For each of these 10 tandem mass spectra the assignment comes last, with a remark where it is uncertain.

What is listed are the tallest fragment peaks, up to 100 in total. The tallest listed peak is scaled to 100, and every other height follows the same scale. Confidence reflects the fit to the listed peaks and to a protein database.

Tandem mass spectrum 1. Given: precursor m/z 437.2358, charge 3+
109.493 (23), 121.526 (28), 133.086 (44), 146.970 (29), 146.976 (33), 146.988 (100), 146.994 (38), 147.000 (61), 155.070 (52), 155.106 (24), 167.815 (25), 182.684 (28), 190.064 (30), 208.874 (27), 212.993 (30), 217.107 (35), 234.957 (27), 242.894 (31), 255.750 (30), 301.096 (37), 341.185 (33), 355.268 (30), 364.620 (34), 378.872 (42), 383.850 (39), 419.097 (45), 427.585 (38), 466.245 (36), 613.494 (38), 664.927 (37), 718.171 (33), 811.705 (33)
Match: not identified

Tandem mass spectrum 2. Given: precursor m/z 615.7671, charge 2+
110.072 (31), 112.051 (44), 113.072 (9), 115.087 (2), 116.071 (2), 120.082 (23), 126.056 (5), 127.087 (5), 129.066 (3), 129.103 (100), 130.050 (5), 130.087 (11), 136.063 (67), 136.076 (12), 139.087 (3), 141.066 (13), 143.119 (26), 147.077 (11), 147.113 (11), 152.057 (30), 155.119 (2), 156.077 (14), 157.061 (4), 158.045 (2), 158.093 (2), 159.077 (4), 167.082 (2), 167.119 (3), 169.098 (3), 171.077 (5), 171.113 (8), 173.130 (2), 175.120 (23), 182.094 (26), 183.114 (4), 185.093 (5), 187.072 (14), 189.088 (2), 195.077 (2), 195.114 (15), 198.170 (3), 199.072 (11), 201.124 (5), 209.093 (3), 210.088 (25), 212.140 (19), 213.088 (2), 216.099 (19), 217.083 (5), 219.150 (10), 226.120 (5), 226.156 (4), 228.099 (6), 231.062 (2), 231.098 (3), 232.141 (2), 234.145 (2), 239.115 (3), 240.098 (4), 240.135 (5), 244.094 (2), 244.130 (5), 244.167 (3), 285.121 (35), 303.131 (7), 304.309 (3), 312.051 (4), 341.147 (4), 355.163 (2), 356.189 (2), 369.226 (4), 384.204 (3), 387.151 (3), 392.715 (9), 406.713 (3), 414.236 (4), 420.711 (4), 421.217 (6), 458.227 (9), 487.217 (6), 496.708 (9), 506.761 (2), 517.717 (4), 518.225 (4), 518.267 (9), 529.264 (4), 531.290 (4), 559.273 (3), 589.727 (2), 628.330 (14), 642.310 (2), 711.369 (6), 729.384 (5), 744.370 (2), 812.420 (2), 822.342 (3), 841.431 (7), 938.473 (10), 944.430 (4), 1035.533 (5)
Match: unknown

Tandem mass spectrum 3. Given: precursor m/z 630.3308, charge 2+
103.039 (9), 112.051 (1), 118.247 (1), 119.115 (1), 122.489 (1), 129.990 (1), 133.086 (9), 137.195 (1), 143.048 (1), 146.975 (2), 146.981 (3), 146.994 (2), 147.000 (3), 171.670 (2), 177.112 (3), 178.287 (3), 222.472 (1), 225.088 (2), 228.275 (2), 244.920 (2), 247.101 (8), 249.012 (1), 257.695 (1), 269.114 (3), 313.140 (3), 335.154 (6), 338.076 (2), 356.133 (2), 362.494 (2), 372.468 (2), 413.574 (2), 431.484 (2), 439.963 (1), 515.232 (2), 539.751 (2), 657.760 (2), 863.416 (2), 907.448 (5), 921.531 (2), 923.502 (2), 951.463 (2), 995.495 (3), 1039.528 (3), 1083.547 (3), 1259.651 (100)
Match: unknown

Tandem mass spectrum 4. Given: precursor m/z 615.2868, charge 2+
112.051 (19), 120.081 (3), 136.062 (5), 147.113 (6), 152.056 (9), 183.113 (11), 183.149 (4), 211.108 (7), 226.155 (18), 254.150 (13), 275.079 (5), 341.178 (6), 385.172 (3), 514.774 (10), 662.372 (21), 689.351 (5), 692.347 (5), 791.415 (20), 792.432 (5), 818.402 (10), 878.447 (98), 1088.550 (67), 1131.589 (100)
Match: AS(+79.97)ISESESVLK
Match confidence: 90%
Matched peaks:
147.113,y1
662.372,y6
791.415,y7
878.447,y8
254.150,b3-98
341.178,b4-98

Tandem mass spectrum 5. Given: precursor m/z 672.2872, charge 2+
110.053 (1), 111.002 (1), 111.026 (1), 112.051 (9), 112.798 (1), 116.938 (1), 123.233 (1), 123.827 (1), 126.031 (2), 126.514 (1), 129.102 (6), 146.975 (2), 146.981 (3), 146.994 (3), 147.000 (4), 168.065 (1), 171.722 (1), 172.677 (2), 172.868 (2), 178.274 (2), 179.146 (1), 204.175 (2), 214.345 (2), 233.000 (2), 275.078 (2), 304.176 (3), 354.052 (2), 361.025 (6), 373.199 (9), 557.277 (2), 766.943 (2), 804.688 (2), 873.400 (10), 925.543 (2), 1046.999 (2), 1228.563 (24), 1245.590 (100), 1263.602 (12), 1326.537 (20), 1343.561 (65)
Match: none found

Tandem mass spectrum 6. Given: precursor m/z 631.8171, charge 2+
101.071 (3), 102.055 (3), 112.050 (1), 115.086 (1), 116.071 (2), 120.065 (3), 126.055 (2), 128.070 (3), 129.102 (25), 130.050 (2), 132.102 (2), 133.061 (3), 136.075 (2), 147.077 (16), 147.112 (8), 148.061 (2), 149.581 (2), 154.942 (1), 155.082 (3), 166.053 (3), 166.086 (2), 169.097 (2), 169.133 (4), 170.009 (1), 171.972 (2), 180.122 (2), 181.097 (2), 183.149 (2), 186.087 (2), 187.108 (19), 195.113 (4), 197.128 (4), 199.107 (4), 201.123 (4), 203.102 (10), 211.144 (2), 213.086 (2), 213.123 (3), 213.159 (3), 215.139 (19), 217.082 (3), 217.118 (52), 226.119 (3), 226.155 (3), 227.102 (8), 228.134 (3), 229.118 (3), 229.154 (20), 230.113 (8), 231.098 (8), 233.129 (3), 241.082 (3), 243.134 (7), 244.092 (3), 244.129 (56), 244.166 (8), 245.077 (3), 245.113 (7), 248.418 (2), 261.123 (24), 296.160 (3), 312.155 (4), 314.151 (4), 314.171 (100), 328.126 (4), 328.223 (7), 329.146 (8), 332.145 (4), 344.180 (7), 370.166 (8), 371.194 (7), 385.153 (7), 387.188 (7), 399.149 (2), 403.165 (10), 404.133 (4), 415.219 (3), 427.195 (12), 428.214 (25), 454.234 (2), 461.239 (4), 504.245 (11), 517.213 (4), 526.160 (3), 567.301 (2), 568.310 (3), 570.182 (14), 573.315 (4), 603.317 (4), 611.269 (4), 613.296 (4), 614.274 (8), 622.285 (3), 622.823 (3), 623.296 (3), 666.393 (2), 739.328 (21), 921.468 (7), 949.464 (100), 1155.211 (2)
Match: none found

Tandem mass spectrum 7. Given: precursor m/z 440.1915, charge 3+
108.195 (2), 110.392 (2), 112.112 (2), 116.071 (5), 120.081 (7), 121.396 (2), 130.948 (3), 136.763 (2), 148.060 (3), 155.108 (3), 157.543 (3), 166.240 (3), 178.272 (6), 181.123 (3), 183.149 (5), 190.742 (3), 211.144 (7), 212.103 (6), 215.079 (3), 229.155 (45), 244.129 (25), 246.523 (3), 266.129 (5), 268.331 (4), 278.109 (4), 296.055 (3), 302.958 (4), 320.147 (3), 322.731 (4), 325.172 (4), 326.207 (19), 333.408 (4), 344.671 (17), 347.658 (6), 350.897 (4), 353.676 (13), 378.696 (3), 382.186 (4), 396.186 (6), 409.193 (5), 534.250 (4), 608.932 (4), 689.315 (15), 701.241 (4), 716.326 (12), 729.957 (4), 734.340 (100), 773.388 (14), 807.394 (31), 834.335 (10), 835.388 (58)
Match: none found

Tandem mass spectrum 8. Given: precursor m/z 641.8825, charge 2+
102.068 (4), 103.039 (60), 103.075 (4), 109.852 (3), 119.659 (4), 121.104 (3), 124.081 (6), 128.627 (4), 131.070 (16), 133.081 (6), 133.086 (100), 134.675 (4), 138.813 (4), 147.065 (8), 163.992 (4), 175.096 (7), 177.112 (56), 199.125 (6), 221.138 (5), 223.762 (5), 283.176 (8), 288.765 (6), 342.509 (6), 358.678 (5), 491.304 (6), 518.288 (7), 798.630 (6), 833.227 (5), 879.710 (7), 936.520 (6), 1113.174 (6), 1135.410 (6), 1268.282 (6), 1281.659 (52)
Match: no reliable match

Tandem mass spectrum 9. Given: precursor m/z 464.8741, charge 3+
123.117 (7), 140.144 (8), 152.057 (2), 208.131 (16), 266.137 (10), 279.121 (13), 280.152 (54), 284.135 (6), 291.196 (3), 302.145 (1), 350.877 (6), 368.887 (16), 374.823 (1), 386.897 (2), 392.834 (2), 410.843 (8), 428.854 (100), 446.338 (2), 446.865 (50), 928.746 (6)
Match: none found

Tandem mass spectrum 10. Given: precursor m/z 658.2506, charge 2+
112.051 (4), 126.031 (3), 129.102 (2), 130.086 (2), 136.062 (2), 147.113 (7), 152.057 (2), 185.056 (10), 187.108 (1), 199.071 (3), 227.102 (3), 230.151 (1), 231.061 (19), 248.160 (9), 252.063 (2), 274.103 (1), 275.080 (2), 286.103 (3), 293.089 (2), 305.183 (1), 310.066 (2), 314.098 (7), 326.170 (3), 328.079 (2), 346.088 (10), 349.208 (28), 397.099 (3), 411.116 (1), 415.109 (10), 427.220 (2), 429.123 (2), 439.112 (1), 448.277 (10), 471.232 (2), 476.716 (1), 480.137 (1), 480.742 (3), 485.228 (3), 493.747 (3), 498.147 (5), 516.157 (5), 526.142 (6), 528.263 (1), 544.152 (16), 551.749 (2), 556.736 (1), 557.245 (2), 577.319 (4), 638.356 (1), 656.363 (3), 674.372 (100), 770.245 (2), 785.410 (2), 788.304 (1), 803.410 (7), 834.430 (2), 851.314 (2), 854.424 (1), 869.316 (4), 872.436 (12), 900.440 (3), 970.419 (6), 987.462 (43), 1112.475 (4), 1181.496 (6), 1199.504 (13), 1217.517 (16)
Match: none found

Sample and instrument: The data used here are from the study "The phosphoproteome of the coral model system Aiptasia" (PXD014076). This sample is of Exaiptasia diaphana origin. The proteins had been digested by trypsin. The software merged each recognised isotope cluster into one peak at charge 1.